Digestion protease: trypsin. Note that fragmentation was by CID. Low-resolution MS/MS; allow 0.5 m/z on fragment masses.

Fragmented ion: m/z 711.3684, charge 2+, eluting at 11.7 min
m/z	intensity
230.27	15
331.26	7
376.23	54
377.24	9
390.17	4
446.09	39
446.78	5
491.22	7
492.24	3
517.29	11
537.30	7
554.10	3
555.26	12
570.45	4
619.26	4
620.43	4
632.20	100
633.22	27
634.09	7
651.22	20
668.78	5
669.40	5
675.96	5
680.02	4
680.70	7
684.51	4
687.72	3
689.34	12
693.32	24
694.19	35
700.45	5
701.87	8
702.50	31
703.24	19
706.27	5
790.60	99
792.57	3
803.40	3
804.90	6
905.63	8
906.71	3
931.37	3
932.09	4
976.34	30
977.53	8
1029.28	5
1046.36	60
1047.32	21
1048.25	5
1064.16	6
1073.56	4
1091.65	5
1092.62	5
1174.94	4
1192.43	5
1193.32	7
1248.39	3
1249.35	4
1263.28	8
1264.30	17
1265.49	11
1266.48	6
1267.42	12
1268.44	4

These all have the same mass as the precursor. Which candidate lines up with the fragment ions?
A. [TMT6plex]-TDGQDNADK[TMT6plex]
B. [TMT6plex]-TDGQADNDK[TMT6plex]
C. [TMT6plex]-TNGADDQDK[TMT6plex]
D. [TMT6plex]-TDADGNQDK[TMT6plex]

Option: D; peptide: [TMT6plex]-TDADGNQDK[TMT6plex].

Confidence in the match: very high
Peak identities: 331.26 = b1+; 376.23 = y1+; 377.24 = y1+ iso1; 446.09 = b2+; 491.22 = y2+; 517.29 = b3+; 619.26 = y3+; 632.20 = b4+; 633.22 = b4+ iso1; 689.34 = b5+; 702.50 = p-H2O++; 703.24 = p-NH3++; 790.60 = y5+; 803.40 = b6+; 905.63 = y6+; 906.71 = y6+ iso1; 931.37 = b7+; 976.34 = y7+; 977.53 = y7+ iso1; 1029.28 = b8-NH3+; 1046.36 = b8+; 1047.32 = b8+ iso1; 1073.56 = y8-H2O+; 1091.65 = y8+